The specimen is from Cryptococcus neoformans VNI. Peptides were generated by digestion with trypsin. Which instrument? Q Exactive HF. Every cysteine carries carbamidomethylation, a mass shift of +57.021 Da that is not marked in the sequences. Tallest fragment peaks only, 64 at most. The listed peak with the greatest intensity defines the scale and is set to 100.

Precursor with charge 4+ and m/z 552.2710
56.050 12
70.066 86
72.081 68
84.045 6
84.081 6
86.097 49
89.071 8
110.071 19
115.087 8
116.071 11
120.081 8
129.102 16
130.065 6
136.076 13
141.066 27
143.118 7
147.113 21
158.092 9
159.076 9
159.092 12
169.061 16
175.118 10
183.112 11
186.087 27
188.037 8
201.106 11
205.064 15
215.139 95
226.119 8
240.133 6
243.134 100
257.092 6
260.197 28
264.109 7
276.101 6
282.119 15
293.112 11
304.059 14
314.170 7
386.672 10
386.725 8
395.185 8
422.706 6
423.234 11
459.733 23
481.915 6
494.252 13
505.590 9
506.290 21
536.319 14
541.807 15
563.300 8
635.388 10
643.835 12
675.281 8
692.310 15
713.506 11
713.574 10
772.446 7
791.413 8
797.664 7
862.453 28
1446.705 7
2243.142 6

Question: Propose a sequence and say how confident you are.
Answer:
1. ANSGHPGAPMGM(+15.99)APAAHVLFTR 95%

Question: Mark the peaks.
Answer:
- 70.07: imm(P)
- 72.08: imm(V)
- 86.10: imm(L/I)
- 110.07: imm(H)
- 120.08: imm(F)
- 158.09: a2
- 169.06: b2-17
- 175.12: y1
- 186.09: b2
- 205.06: internal GM(+15.99)
- 226.12: internal PGA
- 240.13: internal APA
- 264.11: internal SGH-18
- 276.10: internal GM(+15.99)A
- 282.12: internal SGH
- 386.67: b9-17^2
- 386.73: y6^2
- 395.19: b9^2
- 423.23: y3
- 505.59: y14^3
- 506.29: y9^2
- 536.32: y4
- 541.81: y10^2
- 635.39: y5
- 643.84: y12^2
- 675.28: b8-17
- 692.31: b8
- 772.45: y6

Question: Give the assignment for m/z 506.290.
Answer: m/z 506.290 is y9^2: the last 9 residues (PAAHVLFTR), charge 2+.

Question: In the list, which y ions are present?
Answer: y1, y3, y4, y5, y6, y9, y10, y12 and y14.

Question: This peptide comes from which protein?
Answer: Transketolase (CNAG_07445, J9VL23), residues 26 to 47.

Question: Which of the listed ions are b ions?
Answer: b2, b8 and b9.